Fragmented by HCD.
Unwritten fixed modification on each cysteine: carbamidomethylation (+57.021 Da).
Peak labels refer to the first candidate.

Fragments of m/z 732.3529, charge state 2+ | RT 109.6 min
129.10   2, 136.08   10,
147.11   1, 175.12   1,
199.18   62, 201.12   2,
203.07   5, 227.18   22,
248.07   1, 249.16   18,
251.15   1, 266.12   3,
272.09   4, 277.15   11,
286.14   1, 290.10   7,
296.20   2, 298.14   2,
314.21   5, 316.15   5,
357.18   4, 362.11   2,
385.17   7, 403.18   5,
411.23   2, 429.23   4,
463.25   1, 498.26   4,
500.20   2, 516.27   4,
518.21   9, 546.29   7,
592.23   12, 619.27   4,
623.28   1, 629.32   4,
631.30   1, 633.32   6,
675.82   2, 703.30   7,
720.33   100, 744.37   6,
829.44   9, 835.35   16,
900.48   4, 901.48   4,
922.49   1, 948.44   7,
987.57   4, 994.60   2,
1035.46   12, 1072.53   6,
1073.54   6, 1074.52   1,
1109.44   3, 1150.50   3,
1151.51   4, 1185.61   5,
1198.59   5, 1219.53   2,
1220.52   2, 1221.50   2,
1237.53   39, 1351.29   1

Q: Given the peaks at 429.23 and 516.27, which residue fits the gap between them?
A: The distance between the peaks is 87.04, which fits the residue mass of serine (S), 87.03.

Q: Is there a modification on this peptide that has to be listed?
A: No, nothing to report.

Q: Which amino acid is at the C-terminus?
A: K, that is, lysine.

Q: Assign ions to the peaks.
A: y1 +K (147.11), y3 +CR (463.25), y4 +C (623.28), y5 +P (720.33), y6 +D (835.35), y7 +L (948.44), y8 +S (1035.46), y9 +D (1150.50), y10 +S (1237.53), y10++ (619.27), y11++ +I (675.82), b2 +LI (227.18), b3 +S (314.21), b4 +D (429.23), b5 +S (516.27), b7 +LD (744.37), y1-H2O (129.10), y5-NH3 (703.30), y10-H2O (1219.53), y10-NH3 (1220.52), b3-H2O (296.20), b4-H2O (411.23), b5-H2O (498.26), a2 (199.18), int. IS (201.12), int. SD (203.07), int. SDS-H2O (272.09), int. SDS (290.10), int. ISD-H2O (298.14), int. ISD (316.15), int. ISDS (403.18), y9 isotope (1151.51)

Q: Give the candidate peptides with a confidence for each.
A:
1. LISDSLDPCCRK: very strong, 99%

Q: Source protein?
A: D-3-phosphoglycerate dehydrogenase (PHGDH, O43175), residues 10 to 21.

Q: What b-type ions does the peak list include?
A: b2, b3, b4, b5 and b7.